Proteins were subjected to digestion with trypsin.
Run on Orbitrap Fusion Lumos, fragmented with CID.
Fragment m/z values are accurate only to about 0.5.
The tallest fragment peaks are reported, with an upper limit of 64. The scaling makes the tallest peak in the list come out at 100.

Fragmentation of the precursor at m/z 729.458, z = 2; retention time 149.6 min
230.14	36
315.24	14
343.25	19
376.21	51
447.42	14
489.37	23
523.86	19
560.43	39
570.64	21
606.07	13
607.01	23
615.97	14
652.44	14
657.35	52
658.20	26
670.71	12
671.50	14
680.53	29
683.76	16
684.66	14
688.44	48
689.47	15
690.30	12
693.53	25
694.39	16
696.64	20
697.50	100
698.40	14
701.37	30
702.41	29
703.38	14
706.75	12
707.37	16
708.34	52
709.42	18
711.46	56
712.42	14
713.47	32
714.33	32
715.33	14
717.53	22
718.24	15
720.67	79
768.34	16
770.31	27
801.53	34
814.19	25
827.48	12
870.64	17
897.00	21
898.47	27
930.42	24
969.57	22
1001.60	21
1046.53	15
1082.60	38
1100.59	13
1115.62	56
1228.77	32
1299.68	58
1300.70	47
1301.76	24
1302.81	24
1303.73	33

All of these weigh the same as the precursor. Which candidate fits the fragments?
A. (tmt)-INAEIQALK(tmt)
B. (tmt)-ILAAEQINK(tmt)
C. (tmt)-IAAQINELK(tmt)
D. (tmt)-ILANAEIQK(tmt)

Selected: A, (tmt)-INAEIQALK(tmt).

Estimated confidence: secure, 99%
Ion assignments: 376.21: y1; 489.37: y2; 560.43: y3; 688.44: y4; 801.53: y5; 930.42: y6; 1001.60: y7; 1115.62: y8; 343.25: b1; 657.35: b4; 770.31: b5; 898.47: b6; 969.57: b7; 1082.60: b8; 315.24: a1; 720.67: precursor-18^2+; 658.20: b4 isotope; 689.47: y4 isotope